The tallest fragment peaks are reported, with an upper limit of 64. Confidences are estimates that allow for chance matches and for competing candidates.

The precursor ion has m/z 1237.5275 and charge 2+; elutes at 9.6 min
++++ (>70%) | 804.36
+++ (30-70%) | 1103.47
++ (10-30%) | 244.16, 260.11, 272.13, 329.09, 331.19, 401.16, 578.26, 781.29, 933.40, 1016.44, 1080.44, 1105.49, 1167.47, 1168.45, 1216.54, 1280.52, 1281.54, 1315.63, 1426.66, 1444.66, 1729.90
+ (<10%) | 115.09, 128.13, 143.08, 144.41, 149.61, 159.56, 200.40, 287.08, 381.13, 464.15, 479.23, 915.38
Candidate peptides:
#1 AAEEC[Carbamidomethyl]GYSVQVISM[Oxidation]EPESC[Carbamidomethyl]SPK (secure)
Modifications: carbamidomethylation on C5, oxidation on M14 and carbamidomethylation on C19
Formula: C101H160N26O40S3
Monoisotopic mass: 2473.0447 Da
Precursor mass error: -1.7 ppm
Matched intensity: 71%
Bond coverage: 12 of 21
Neutral mass: 2473.040 Da
Identified fragments:
804.36: y7
1103.47: y10-CH4SO
578.26: y5
1167.47: y10
244.16: y2
1216.54: y11-CH4SO
1280.52: y11
331.19: y3
272.13: b3
1315.63: y12-CH4SO
933.40: y8
1080.44: y9
401.16: b4
781.29: b7
1016.44: y9-CH4SO
381.13: C[Carbamidomethyl]GY internal
915.38: y8-H2O
143.08: b2
115.09: a2

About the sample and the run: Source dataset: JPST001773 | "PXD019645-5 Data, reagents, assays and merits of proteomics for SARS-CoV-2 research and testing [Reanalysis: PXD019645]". Digested with trypsin. Instrument for these spectra: Orbitrap Fusion Lumos.